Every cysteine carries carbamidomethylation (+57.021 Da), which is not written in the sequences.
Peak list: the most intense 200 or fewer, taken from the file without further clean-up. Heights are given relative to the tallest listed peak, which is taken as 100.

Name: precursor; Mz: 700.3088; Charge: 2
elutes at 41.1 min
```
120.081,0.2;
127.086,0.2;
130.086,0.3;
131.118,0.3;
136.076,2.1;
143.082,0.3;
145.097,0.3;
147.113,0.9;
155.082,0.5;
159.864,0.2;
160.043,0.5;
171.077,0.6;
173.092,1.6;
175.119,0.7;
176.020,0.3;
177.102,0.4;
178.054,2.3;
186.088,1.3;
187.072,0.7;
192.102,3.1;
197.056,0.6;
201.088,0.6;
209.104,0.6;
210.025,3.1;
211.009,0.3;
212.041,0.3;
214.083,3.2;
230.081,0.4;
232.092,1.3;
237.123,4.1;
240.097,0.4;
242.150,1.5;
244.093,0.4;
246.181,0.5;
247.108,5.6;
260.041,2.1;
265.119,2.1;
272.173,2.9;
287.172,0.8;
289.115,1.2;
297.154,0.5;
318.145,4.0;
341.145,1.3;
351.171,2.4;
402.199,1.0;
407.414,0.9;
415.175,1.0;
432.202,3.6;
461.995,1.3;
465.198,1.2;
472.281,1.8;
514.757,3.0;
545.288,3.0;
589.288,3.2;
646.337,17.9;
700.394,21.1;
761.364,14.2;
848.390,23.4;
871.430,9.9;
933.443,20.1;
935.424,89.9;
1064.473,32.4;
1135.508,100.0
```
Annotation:
- y1, 175.119
- y2, 272.173
- y3, 432.202
- y4, 545.288
- y5, 646.337
- y6, 761.364
- y7, 848.390
- y8, 935.424
- y9, 1064.473
- y10, 1135.508
- b2, 265.119
- b4, 465.198
- y3-NH3, 415.175
- b2-H2O, 247.108
- b3-H2O, 318.145
- a2, 237.123
- int TA-CO, 145.097
- int TA-H2O, 155.082
- int TA, 173.092
- int AE, 201.088
- imm. Y, 136.076
Peptide call: YTAESSDTLCPR
Chance of being right: 99%
Calculated mass: 1398.6085 Da | Precursor error: -3.9 ppm | Bond coverage: 10 of 11 | Protein: Isoleucine--tRNA ligase, mitochondrial (IARS2, Q9NSE4) | Location: 993-1004 | Protein's organism: Homo sapiens | Observed mass: 1398.603 Da

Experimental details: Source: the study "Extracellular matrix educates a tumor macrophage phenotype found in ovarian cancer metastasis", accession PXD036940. In terms of species, the sample is from Homo sapiens. Decellularized tissue sections; ECM enriched, solubilized in 8 M urea, reduced, alkylated, Lys-C and trypsin digested; label-free nanoUPLC-MS/MS (Orbitrap), Mascot search. Sample details: clinical group: ovarian cancer metastasis; extract: ECM enrichment, urea solubilization, trypsin digest. Enzyme: trypsin. Measured on Q Exactive.